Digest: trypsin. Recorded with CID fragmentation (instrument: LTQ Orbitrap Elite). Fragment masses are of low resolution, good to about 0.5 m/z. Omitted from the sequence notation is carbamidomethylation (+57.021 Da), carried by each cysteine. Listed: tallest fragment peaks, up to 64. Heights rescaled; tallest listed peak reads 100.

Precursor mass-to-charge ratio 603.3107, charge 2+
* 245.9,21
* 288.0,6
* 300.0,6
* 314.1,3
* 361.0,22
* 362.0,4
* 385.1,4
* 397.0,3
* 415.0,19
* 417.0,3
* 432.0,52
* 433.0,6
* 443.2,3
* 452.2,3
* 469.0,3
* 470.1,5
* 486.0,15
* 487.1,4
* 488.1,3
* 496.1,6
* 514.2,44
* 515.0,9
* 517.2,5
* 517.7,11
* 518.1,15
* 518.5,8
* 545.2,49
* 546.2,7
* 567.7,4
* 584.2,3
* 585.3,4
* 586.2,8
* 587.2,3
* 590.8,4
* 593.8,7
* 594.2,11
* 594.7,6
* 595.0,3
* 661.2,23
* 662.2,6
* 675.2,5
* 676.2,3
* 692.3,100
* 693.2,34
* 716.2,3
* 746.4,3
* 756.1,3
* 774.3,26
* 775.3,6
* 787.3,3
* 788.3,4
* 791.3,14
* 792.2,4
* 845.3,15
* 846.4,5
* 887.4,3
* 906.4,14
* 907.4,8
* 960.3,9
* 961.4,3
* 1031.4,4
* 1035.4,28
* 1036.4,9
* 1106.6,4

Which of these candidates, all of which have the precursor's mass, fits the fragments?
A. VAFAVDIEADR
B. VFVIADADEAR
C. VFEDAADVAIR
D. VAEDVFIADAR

D; VAEDVFIADAR.

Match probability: 0.99
What each peak is: 245.9 is y2, 300.0 is b3, 361.0 is y3, 362.0 is y3 isotope, 397.0 is b4-H2O, 415.0 is b4, 432.0 is y4, 433.0 is y4 isotope, 496.1 is b5-H2O, 514.2 is b5, 515.0 is b5 isotope, 518.1 is y9^2+, 545.2 is y5, 546.2 is y5 isotope, 594.2 is parent-H2O^2+, 661.2 is b6, 662.2 is b6 isotope, 675.2 is y6-NH3, 692.3 is y6, 693.2 is y6 isotope, 774.3 is b7, 775.3 is b7 isotope, 791.3 is y7, 792.2 is y7 isotope, 845.3 is b8, 846.4 is b8 isotope, 906.4 is y8, 907.4 is y8 isotope, 960.3 is b9, 961.4 is b9 isotope, 1031.4 is b10, 1035.4 is y9, 1036.4 is y9 isotope, 1106.6 is y10